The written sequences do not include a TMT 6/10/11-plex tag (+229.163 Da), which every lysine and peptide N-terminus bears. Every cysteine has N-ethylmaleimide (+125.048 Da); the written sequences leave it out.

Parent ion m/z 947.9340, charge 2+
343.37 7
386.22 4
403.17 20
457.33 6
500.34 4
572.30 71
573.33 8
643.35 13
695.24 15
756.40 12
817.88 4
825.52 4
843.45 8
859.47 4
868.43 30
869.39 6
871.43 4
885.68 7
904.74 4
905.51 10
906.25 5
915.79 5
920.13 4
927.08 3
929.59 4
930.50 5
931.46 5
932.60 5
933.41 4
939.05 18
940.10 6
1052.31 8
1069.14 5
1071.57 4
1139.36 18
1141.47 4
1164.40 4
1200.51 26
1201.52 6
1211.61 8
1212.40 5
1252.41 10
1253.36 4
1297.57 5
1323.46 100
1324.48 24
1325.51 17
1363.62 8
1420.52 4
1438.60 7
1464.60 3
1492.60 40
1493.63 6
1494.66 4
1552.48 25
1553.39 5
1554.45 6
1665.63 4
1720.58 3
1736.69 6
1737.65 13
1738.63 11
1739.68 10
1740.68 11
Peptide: INDALSCEYECR
Reliability: 99%
PTMs: only the fixed ones
Elemental formula: C77[13C]4H124N19[15N]O28S2
Calculated mass: 1893.8440 Da
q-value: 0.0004
Protein's organism: Mus musculus
Measured neutral mass: 1893.853 Da
Peak assignments: 403.17 is y2+, 695.24 is y4+, 1052.31 is y6+, 1139.36 is y7+, 1252.41 is y8+, 1323.46 is y9+, 1438.60 is y10+, 1552.48 is y11+, 457.33 is b2+, 572.30 is b3+, 643.35 is b4+, 756.40 is b5+, 843.45 is b6+, 1071.57 is b7+, 1200.51 is b8+, 1363.62 is b9+, 1492.60 is b10+, 1720.58 is b11+, 386.22 is y2-NH3+, 1420.52 is y10-H2O+, 825.52 is b6-H2O+, 1464.60 is a10+, 939.05 is precursor-H2O++, 573.33 is b3+ M+1, 1201.52 is b8+ M+1, 1253.36 is y8+ M+1, 1324.48 is y9+ M+1, 1493.63 is b10+ M+1, 1553.39 is y11+ M+1

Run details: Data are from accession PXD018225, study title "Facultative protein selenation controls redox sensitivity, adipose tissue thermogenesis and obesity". This one is from Mus musculus. The digesting enzyme was trypsin. Instrument = LTQ Orbitrap Velos; fragmentation = CID. Fragment tolerance: 0.5 m/z.